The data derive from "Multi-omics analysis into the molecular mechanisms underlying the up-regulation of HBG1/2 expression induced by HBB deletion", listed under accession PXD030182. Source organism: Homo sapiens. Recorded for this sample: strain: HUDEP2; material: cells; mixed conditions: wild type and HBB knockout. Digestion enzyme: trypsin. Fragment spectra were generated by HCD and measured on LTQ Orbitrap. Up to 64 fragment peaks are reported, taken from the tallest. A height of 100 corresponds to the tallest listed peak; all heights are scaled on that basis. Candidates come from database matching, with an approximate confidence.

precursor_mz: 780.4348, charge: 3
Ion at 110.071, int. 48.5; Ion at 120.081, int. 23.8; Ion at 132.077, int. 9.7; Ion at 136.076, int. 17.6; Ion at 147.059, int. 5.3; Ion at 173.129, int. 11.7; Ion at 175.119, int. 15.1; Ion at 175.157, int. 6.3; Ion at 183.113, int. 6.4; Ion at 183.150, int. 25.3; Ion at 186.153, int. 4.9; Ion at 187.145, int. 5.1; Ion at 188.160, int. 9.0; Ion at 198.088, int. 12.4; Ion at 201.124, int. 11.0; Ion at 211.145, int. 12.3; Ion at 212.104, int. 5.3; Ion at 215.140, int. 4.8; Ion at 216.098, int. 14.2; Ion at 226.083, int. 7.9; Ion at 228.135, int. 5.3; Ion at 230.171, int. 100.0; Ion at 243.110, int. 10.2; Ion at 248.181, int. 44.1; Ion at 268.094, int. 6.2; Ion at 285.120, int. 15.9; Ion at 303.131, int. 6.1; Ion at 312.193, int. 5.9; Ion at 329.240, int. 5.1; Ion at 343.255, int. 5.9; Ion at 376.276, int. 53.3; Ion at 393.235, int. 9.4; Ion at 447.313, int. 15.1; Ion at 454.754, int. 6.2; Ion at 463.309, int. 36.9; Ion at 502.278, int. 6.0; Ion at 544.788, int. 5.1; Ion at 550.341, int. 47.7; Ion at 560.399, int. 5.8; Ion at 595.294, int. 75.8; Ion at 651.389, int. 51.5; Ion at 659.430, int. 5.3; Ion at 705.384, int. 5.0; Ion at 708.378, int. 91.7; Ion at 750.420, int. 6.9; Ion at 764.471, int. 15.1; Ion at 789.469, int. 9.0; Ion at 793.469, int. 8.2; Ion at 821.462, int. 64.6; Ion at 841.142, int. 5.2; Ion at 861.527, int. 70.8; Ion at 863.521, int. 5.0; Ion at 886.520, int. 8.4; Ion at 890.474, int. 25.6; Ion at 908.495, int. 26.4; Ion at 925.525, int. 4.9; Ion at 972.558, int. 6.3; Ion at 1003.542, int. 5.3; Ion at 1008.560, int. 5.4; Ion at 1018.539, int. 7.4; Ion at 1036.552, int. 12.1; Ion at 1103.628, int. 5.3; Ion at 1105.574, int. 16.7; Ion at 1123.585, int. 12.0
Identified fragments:
  136.076 immonium Y
  173.129 internal-LS-28
  183.113 internal-LS-18
  183.150 internal-PL-28
  187.145 internal-LT-28
  198.088 internal-SQ-18
  201.124 internal-LS
  211.145 internal-PL
  215.140 internal-LT
  216.098 internal-SQ
  228.135 internal-LN
  230.171 cleaved tag
  243.110 internal-NQ
  285.120 internal-SQS-18
  303.131 internal-SQS
  312.193 internal-PLT
  376.276 y1
  393.235 b1
  463.309 y2
  550.341 y3
  595.294 b3
  651.389 y4
  708.378 b4
  764.471 y5
  793.469 a5
  821.462 b5
  861.527 y6
  908.495 b6
  972.558 y7-17
  1008.560 a7
  1018.539 b7-18
  1036.552 b7
  1103.628 y8
  1105.574 b8-18
  1123.585 b8
First choice: [+229.1629]-YSDLLSQSLNQPLTSSK[+229.1629]
How sure: 0.99
Monoisotopic mass: 2338.2786 Da | Precursor mass error: +1.7 ppm | Intensity explained: 74% | Cleavages seen: 14 of 16 | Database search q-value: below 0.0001 | Species: Homo sapiens | Observed mass: 2338.283 Da | Order not shown by the fragments: S2-D3, N10-Q11